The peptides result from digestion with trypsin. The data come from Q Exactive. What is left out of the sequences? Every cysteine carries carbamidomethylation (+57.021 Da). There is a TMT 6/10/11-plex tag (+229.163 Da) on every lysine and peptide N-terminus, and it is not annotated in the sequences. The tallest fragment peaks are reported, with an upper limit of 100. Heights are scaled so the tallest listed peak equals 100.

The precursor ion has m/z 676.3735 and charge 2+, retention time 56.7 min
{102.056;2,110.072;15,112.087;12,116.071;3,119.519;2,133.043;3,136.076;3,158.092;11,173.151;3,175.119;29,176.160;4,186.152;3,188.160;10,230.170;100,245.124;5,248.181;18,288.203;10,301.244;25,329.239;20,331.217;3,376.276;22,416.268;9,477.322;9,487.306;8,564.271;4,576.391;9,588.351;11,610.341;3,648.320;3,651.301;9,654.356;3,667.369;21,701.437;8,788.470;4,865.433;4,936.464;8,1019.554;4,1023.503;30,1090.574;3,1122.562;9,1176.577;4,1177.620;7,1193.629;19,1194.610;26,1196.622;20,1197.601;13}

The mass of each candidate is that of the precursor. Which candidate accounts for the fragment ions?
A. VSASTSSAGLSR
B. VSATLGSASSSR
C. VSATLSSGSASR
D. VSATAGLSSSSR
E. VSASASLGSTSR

Choice C, VSATLSSGSASR.

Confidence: 99%
Matched peaks: 112.087 immonium R-NH3 | 158.092 y1-NH3 | 175.119 y1 | 230.170 cleaved tag | 245.124 y2-NH3 | 301.244 a1 | 329.239 b1 | 416.268 b2 | 487.306 b3 | 564.271 y6 | 588.351 b4 | 651.301 y7 | 667.369 precursor-H2O++ | 701.437 b5 | 788.470 b6 | 865.433 y9 | 936.464 y10 | 1019.554 b9 | 1023.503 y11 | 1177.620 b11